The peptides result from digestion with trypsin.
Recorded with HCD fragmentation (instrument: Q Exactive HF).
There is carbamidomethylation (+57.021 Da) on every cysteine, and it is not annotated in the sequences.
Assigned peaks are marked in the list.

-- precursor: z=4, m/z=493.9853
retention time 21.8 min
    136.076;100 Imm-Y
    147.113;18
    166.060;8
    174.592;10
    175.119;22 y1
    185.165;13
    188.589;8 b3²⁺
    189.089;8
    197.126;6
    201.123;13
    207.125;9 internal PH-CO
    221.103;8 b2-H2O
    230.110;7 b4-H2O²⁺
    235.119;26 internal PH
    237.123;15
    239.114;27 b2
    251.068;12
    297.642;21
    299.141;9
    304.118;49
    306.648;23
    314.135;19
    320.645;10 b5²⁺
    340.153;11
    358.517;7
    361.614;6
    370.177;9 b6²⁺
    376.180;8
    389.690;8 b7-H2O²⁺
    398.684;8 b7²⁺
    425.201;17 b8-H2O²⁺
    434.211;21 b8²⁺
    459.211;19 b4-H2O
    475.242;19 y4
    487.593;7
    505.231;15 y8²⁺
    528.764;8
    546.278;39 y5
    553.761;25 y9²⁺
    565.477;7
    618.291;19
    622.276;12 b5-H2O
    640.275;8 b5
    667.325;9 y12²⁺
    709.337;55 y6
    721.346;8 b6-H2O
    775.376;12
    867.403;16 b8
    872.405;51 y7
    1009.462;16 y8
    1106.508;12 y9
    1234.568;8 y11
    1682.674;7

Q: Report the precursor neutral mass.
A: 1971.912 Da, obtained as 4 × (m/z − 1.00728).

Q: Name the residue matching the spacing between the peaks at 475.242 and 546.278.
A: For a gap of 71.036, the match is alanine (A), with residue mass 71.037.

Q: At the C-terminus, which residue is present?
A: Arginine, symbol R.

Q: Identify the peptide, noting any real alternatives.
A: HTHTYVGAPHYYAGGWR
Posterior probability: 99%
Alternatives: nothing close